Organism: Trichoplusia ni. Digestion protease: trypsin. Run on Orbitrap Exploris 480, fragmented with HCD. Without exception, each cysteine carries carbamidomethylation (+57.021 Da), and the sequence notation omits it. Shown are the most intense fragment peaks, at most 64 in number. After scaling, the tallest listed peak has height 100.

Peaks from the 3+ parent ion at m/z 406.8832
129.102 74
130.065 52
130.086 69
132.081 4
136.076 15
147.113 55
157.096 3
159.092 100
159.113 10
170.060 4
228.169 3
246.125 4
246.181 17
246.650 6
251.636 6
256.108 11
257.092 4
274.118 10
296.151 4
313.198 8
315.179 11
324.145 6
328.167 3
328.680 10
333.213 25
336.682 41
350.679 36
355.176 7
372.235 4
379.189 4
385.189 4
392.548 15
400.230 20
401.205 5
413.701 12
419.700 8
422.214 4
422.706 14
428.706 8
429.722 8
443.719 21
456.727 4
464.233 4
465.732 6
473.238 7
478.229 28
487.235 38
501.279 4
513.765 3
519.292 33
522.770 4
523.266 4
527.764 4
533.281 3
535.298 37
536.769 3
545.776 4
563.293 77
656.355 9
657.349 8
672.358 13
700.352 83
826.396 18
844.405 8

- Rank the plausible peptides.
  [+43.0058]-LRSYHWSVK (fairly high)

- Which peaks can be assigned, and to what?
  159.092: imm(W); 700.352: b5; 563.293: b4; 129.102: a1; 130.086: y1-17; 147.113: y1; 487.235: b7(2+); 535.298: a4; 350.679: b5(2+); 519.292: y4; 478.229: b7-18(2+); 333.213: y3; 443.719: b6(2+); 400.230: b3; 246.181: y2; 136.076: imm(Y); 672.358: a5; 256.108: internal-WS-18; 328.680: y5(2+); 274.118: internal-WS; 656.355: y5; 313.198: b2; 324.145: internal-HW; 251.636: y4-17(2+); 401.205: precursor-17(3+); 372.235: a3; 501.279: y4-18; 527.764: b8-18(2+); 522.770: y8-18(2+); 523.266: y8-17(2+); 296.151: internal-HW-28; 246.125: internal-WS-28; 228.169: y2-18; 157.096: b1; 536.769: b8(2+)